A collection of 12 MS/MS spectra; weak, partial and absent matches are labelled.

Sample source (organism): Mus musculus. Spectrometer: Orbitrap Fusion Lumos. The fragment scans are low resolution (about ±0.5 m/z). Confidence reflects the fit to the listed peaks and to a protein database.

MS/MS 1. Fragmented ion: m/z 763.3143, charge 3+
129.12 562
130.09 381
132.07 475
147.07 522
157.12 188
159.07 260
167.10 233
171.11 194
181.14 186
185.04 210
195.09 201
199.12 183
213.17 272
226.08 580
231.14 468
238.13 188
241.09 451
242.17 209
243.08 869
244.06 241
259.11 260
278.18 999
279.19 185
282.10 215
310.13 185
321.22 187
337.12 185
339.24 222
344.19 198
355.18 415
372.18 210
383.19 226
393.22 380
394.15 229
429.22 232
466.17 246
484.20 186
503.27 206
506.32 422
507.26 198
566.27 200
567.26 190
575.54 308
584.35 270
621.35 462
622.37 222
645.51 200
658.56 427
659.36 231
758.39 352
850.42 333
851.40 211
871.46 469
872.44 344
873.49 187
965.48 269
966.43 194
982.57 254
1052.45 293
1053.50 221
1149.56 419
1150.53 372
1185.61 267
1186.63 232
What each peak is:
m/z 129.12: y(1)-H2O
m/z 147.07: y(1)
m/z 231.14: a(2)
m/z 241.09: b(2)-H2O
m/z 259.11: b(2)
m/z 278.18: y(2)
m/z 355.18: b(3)-H2O
m/z 393.22: y(3)
m/z 484.20: b(4)-NH3
m/z 506.32: y(4)
m/z 566.27: y(10)-H2O^2
m/z 575.54: y(10)^2
m/z 584.35: b(5)-H2O
m/z 621.35: y(5)
m/z 622.37: y(5) M+1
m/z 850.42: y(7)
m/z 851.40: y(7) M+1
m/z 965.48: y(8)
m/z 966.43: y(8) M+1
m/z 1052.45: y(9)
m/z 1053.50: y(9) M+1
m/z 1149.56: y(10)
m/z 1150.53: y(10) M+1
Possible sequences:
1. EENQTGPTTT[Phospho]PSDTQDLDMK [uncertain]
2. EENQTGPT[Phospho]TTPSDTQDLDMK [outside chance]
3. EENQTGPTT[Phospho]TPSDTQDLDMK [outside chance]
4. EENQT[Phospho]GPTTTPSDTQDLDMK [outside chance]
Localization is not certain.

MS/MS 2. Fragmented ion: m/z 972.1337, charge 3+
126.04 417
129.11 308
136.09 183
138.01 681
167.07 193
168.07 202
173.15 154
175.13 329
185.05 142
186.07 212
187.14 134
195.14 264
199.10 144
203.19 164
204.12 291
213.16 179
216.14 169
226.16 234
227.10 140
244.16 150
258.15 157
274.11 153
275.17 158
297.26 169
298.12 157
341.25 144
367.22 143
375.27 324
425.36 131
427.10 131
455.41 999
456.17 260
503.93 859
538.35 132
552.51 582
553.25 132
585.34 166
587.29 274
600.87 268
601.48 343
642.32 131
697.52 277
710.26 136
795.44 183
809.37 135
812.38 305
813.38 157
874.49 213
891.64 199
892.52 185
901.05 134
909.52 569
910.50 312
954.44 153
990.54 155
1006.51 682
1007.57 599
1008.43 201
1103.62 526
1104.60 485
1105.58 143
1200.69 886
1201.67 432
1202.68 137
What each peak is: -
Possible sequences: unidentified

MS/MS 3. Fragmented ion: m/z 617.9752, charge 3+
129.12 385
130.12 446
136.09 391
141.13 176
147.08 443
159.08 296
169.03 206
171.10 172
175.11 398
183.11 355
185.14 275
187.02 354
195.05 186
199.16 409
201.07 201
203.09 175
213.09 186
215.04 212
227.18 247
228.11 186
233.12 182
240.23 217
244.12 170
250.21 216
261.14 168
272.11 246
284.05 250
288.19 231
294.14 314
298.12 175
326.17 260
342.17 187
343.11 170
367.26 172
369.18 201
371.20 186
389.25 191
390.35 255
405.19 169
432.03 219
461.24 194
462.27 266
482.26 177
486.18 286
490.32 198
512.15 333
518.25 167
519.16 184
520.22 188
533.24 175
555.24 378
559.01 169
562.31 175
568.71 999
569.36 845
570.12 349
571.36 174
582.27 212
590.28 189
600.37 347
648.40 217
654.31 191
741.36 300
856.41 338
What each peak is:
m/z 175.11: y(1)
m/z 199.16: a(2)
m/z 227.18: b(2)
m/z 288.19: y(2)
m/z 371.20: y(3)-H2O or y(7)-H3PO4^2
m/z 389.25: y(3)
m/z 486.18: y(4)
m/z 555.24: y(5)-H3PO4
m/z 600.37: b(12)^2
m/z 654.31: y(6)-H3PO4
m/z 741.36: y(7)-H3PO4
Possible sequences:
1. LLEEGAVSVDSVS[Phospho]PTLR [secure]
Molecular formula: C76H131N20O31P | Precursor mass error: +0.6 ppm | Bond coverage: 6 of 16

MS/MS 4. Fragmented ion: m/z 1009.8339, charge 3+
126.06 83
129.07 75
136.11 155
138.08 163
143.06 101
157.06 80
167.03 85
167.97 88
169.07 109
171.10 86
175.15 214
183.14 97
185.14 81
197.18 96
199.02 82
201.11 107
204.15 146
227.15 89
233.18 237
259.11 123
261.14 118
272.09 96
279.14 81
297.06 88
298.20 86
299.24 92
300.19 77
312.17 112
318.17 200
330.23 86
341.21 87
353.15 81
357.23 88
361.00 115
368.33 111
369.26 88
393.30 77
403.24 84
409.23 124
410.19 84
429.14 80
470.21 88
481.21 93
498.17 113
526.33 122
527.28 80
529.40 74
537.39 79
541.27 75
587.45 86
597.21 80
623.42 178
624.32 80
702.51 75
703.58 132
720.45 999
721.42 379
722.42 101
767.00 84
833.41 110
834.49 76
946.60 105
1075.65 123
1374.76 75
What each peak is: -
Possible sequences: no reliable match

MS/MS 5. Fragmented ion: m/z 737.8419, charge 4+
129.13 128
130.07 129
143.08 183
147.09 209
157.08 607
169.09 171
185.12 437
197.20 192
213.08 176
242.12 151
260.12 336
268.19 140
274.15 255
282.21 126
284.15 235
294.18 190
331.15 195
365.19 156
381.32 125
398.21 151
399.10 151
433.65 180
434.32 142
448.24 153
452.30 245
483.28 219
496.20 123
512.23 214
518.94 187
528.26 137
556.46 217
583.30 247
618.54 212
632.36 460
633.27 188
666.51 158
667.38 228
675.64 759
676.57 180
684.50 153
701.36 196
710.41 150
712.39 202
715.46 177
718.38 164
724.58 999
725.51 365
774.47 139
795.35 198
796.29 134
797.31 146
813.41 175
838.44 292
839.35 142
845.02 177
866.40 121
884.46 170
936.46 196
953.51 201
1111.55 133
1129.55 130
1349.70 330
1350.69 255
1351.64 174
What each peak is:
m/z 129.13: y(1)-H2O
m/z 130.07: y(1)-NH3
m/z 147.09: y(1)
m/z 157.08: a(2)
m/z 185.12: b(2)
m/z 260.12: y(2)
m/z 268.19: y(5)^2
m/z 282.21: b(3)
m/z 381.32: b(4)
m/z 448.24: y(4)
m/z 452.30: b(5)
m/z 583.30: b(6)
m/z 618.54: y(11)^2
m/z 632.36: y(6)
m/z 633.27: y(6) M+1
m/z 666.51: b(14)^2
m/z 675.64: y(13)-H3PO4^2 or y(12)^2
m/z 701.36: y(7)-H3PO4
m/z 712.39: b(7)
m/z 724.58: y(13)^2
m/z 795.35: b(8)-H2O
m/z 813.41: b(8)
m/z 838.44: y(8)-H3PO4
m/z 839.35: y(8)-H3PO4 M+1
m/z 845.02: y(16)^2
m/z 866.40: b(9)-H2O
m/z 884.46: b(9)
m/z 936.46: y(8)
m/z 953.51: y(9)-H3PO4 or b(10)-H2O
m/z 1111.55: b(12)-H2O
m/z 1129.55: b(12)
m/z 1349.70: y(13)-H3PO4
Possible sequences:
1. SPPVAMETASTGMAAVPDALDHS[Phospho]PSSTLK [probable]
Molecular formula: C121H199N32O47PS2 | Precursor mass error: +1.4 ppm | Bond coverage: 19 of 28

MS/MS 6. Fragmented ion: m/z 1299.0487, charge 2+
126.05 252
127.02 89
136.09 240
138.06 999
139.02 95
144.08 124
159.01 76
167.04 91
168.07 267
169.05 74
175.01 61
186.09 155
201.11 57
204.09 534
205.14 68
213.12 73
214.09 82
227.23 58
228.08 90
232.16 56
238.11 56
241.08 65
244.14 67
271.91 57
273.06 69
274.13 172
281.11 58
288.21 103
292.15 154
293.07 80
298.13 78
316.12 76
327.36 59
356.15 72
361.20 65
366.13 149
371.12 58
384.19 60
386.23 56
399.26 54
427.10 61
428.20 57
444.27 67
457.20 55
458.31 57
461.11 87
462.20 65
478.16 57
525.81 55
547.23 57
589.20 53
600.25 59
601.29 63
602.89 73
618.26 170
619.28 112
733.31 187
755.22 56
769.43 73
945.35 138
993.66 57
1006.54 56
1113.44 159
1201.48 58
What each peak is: -
Possible sequences: none found

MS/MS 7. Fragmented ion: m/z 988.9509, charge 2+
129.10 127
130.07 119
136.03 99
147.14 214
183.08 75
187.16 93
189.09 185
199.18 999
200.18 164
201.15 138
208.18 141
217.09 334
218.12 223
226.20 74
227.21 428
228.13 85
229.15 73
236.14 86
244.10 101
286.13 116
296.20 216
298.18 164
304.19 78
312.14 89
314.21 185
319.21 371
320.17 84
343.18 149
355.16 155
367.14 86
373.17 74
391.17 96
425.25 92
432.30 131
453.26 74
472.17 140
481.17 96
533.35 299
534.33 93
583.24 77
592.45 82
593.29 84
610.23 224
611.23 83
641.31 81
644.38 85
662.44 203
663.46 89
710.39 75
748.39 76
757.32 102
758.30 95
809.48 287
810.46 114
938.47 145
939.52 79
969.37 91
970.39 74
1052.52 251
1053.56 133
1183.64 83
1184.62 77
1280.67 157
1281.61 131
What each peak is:
m/z 129.10: y(1)-H2O
m/z 147.14: y(1)
m/z 199.18: a(2)
m/z 218.12: y(2)
m/z 227.21: b(2)
m/z 286.13: a(3)
m/z 296.20: b(3)-H2O
m/z 314.21: b(3)
m/z 319.21: y(3)
m/z 425.25: b(4)-H2O
m/z 432.30: y(4)
m/z 533.35: y(5)
m/z 534.33: y(5) M+1
m/z 583.24: y(10)-H2O^2
m/z 592.45: y(10)^2
m/z 610.23: b(5)
m/z 611.23: b(5) M+1
m/z 644.38: y(6)-H2O
m/z 662.44: y(6)
m/z 663.46: y(6) M+1
m/z 809.48: y(7)
m/z 810.46: y(7) M+1
m/z 938.47: y(8)
m/z 939.52: y(8) M+1
m/z 1052.52: y(9)
m/z 1053.56: y(9) M+1
m/z 1183.64: y(10)
m/z 1184.62: y(10) M+1
m/z 1280.67: y(11)
m/z 1281.61: y(11) M+1
Possible sequences:
1. LISES[Phospho]SPMNEFETLTAK [uncertain]
2. LISESS[Phospho]PMNEFETLTAK [uncertain]
3. LIS[Phospho]ESSPMNEFETLTAK [outside chance]
Localization is not certain.

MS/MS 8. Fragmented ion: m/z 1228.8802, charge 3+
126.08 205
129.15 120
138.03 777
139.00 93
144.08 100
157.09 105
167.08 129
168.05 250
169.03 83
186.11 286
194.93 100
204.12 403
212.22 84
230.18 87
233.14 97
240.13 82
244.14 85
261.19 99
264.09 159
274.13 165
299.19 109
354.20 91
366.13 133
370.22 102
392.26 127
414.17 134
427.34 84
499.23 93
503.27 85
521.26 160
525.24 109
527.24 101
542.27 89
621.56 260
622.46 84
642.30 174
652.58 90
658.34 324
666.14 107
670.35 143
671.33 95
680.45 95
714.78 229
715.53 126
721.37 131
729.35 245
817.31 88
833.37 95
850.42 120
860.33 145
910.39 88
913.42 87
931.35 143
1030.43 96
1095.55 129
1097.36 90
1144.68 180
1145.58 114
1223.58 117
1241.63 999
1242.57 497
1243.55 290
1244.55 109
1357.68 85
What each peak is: -
Possible sequences: unknown

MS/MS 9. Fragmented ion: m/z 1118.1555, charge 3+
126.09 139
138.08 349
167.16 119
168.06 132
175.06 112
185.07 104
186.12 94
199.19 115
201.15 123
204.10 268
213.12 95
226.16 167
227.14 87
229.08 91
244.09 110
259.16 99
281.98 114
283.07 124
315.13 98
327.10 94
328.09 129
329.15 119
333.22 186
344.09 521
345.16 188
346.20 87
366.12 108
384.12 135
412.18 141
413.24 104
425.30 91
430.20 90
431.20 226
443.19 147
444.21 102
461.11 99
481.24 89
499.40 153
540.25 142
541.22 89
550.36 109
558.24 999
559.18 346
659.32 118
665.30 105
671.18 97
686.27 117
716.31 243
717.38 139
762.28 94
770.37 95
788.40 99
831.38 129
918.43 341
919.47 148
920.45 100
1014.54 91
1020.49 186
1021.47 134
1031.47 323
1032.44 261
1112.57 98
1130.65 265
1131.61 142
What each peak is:
m/z 167.16: y(3)^2
m/z 259.16: b(2) or y(2)-NH3
m/z 315.13: y(3)-H2O
m/z 328.09: b(3)-H2O
m/z 333.22: y(3)
m/z 443.19: b(4)
m/z 461.11: y(4)
m/z 540.25: y(5)-H2O
m/z 558.24: y(5)
m/z 559.18: y(5) M+1
m/z 659.32: y(6)
m/z 671.18: b(6)-H2O
m/z 716.31: y(7)
m/z 717.38: y(7) M+1
m/z 770.37: b(7)-H2O
m/z 788.40: b(7)
m/z 831.38: y(8)
m/z 918.43: y(9)
m/z 919.47: y(9) M+1
m/z 1031.47: y(10) or b(9)
m/z 1130.65: y(11)
m/z 1131.61: y(11) M+1
Possible sequences:
1. EESPMDVDQPS[Phospho]PSAQDTQSIVISDGTPQGEK [uncertain]
2. EESPMDVDQPSPSAQDTQS[Phospho]IVISDGTPQGEK [outside chance]
3. EESPMDVDQPSPSAQDT[Phospho]QSIVISDGTPQGEK [outside chance]
4. EESPMDVDQPSPS[Phospho]AQDTQSIVISDGTPQGEK [outside chance]
Localization is not certain.

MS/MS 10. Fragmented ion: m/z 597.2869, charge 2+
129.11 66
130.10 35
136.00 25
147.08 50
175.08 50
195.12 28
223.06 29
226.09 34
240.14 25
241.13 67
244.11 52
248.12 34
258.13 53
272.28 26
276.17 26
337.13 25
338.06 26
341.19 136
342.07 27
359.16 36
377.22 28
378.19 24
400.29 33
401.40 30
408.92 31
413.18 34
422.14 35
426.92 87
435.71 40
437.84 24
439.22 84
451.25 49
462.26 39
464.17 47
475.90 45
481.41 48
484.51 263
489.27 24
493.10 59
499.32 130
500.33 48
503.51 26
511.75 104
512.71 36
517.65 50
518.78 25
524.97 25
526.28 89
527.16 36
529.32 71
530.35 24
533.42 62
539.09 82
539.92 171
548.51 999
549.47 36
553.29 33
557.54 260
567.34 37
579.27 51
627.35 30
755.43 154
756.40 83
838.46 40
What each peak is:
m/z 129.11: y(1)-H2O
m/z 147.08: y(1)
m/z 240.14: b(2)-H2O
m/z 241.13: b(2)-NH3
m/z 244.11: y(2)
m/z 258.13: b(2)
m/z 341.19: b(3)-H3PO4
m/z 400.29: y(3)
m/z 422.14: b(3)-NH3
m/z 426.92: b(7)-H3PO4^2
m/z 439.22: b(3)
m/z 529.32: y(4)
m/z 530.35: y(4) M+1
m/z 548.51: parent-H3PO4^2
m/z 567.34: b(5)-H3PO4
m/z 755.43: y(6)
m/z 756.40: y(6) M+1
m/z 838.46: y(7)-H3PO4
Possible sequences:
1. TRT[Phospho]PEERPK [probable]
Molecular formula: C46H81N16O19P | Precursor mass error: -0.8 ppm | Bond coverage: 6 of 8

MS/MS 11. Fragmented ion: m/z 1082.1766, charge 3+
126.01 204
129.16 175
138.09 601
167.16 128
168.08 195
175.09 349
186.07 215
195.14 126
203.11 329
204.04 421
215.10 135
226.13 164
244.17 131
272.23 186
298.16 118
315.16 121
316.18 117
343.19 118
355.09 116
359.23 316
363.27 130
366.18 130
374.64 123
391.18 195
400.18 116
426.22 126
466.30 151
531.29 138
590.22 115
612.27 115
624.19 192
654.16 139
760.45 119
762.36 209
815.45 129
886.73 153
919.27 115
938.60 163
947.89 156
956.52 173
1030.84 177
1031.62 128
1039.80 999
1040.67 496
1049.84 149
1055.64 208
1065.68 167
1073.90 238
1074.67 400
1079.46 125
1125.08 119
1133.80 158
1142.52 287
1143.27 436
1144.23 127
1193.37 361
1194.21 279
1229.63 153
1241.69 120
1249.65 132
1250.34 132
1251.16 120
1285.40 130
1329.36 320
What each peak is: -
Possible sequences: unidentified

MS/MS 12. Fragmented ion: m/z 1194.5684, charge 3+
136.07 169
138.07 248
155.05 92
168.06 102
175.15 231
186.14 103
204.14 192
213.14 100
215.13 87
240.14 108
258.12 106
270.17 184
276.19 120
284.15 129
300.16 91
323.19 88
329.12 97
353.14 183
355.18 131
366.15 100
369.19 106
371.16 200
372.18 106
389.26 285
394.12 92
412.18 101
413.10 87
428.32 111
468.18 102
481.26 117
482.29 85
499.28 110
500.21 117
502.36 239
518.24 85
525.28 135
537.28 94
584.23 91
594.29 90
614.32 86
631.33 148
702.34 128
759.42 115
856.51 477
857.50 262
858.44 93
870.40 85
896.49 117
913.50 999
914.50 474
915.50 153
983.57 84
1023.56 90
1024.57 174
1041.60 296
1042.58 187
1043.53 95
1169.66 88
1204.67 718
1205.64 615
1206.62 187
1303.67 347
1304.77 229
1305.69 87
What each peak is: -
Possible sequences: no confident match